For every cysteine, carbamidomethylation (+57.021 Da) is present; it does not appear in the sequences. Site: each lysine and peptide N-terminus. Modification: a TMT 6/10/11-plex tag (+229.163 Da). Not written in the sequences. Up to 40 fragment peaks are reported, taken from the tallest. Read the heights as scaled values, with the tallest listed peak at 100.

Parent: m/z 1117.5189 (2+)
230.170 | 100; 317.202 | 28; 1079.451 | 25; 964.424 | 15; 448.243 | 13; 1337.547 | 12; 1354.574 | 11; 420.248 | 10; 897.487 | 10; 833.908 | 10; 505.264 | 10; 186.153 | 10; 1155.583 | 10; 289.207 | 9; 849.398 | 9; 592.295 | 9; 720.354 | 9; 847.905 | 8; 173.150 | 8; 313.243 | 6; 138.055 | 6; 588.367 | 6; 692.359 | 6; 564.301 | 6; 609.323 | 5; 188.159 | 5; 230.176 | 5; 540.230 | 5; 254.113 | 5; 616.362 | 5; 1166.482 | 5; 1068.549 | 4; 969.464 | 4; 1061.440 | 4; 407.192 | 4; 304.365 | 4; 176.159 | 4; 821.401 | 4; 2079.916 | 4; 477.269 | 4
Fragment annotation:
whole tag	230.170
a1	289.207
b1	317.202
a2	420.248
b2	448.243
a3	477.269
b3	505.264
y5	540.230
a4	564.301
b4	592.295
int(SGNK)	616.362
a5	692.359
b5	720.354
a6	821.401
b12^2	847.905
b6	849.398
y6	897.487
b7	964.424
b8-H2O	1061.440
y8	1068.549
b8	1079.451
y9	1155.583
b9	1166.482
b11	1337.547
Putative IDs:
- SMGSQEDDSGNKPSSYS: 99%
Modifications: only the fixed ones
Elemental formula: C85[13C]8H146N22[15N]2O37S
Calculated monoisotopic mass: 2233.0211 Da
Error: +1.0 ppm
Matched intensity: 76%
Cleavages seen: 11 of 16
Protein match: COP9 signalosome complex subunit 3 (COPS3, Q9UNS2)
Taxon: Homo sapiens
Order not fixed by the main ion series: G10-N11, P13-S17

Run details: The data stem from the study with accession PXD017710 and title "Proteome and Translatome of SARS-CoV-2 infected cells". Biological source: Homo sapiens. Sample details: run type: fraction series; material: cells; fraction: 2. For digestion, trypsin was used. Instrument: Q Exactive HF, HCD.